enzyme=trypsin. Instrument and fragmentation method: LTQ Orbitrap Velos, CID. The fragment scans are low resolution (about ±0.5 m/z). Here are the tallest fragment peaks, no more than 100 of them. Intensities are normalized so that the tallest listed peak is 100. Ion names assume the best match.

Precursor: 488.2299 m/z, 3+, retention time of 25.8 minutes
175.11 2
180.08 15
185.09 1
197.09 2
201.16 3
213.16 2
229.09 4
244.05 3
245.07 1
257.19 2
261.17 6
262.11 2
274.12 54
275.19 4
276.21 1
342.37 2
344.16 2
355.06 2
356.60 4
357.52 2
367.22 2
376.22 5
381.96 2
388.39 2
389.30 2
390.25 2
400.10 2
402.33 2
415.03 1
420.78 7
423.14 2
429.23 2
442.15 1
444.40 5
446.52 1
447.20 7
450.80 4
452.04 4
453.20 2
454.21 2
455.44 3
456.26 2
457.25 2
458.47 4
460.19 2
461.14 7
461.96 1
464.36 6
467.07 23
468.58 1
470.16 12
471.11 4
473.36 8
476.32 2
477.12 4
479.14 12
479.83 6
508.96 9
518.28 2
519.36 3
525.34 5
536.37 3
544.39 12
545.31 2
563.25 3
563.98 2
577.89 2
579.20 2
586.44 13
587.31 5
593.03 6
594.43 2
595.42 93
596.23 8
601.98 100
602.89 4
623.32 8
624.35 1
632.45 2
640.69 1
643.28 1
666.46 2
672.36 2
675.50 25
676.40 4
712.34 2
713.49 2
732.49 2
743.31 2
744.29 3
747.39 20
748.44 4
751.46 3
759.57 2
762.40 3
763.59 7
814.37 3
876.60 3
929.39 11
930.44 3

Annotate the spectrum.
601.98 is y11^2 | 595.42 is b11^2 | 274.12 is y2 | 675.50 is y12^2 | 586.44 is b11-H2O^2 | 544.39 is y10^2 | 508.96 is y9^2 | 623.32 is y5 | 473.36 is y8^2 | 447.20 is b4 | 261.17 is b2 | 536.37 is y4 | 751.46 is y6 | 712.34 is b7 | 429.23 is b4-H2O | 624.35 is y5 M+1

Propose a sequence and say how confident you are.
{"LM[Oxidation]DAAGHQSFDVR": "99%"}

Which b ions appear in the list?
b2, b4, b7 and b11.

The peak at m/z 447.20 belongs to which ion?
The ion at m/z 447.20 is b4, corresponding to the first 4 residues (LMDA), charge 1+.